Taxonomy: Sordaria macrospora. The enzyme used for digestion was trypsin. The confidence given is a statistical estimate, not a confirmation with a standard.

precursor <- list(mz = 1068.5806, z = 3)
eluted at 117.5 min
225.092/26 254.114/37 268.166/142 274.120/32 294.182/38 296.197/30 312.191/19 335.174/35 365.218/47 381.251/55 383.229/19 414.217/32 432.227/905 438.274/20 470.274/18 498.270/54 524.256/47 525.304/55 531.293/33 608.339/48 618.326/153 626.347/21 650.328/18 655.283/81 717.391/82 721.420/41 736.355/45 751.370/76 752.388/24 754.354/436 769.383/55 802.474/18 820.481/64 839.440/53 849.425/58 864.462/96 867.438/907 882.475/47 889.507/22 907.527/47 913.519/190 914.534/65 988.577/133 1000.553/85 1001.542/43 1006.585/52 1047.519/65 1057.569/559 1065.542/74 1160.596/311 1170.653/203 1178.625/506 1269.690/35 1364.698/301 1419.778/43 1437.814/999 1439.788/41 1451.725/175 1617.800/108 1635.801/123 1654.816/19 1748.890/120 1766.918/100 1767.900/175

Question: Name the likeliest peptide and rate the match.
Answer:
* HSLDAMVLPTLWSTTLPAVLGSPVVSVPMGK (confidence 0.99)

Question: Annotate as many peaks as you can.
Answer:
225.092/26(?) 254.114/37(?) 268.166/142(PAV internal) 274.120/32(WS internal) 294.182/38(LPT-H2O internal) 296.197/30(PVV internal) 312.191/19(LPT internal) 335.174/35(y3) 365.218/47(?) 381.251/55(LPAV internal) 383.229/19(TLPA internal) 414.217/32(y4-H2O) 432.227/905(y4) 438.274/20(PAVLG internal) 470.274/18(?) 498.270/54(PTLW internal) 524.256/47(?) 525.304/55(PAVLGS internal) 531.293/33(y5) 608.339/48(?) 618.326/153(y6) 626.347/21(?) 650.328/18(?) 655.283/81(b6) 717.391/82(y7) 721.420/41(?) 736.355/45(b7-H2O) 751.370/76(?) 752.388/24(?) 754.354/436(b7) 769.383/55(?) 802.474/18(?) 820.481/64(?) 839.440/53(a8) 849.425/58(b8-H2O) 864.462/96(?) 867.438/907(b8) 882.475/47(?) 889.507/22(?) 907.527/47(?) 913.519/190(y9) 914.534/65(?) 988.577/133(?) 1000.553/85(y10) 1001.542/43(?) 1006.585/52(?) 1047.519/65(b10-H2O) 1057.569/559(y11) 1065.542/74(b10) 1160.596/311(b11-H2O) 1170.653/203(y12) 1178.625/506(b11) 1269.690/35(?) 1364.698/301(b12) 1419.778/43(y15-H2O) 1437.814/999(y15) 1439.788/41(?) 1451.725/175(b13) 1617.800/108(?) 1635.801/123(b15-H2O) 1654.816/19(?) 1748.890/120(b16-H2O) 1766.918/100(b16) 1767.900/175(?)

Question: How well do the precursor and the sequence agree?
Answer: The mass error is +2.0 ppm, as the calculated m/z is 1068.5784.

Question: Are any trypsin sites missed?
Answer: No, none.

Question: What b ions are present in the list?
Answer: b6, b7, b8, b10, b11, b12, b13 and b16.

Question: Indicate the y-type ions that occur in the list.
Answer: y3, y4, y5, y6, y7, y9, y10, y11, y12 and y15.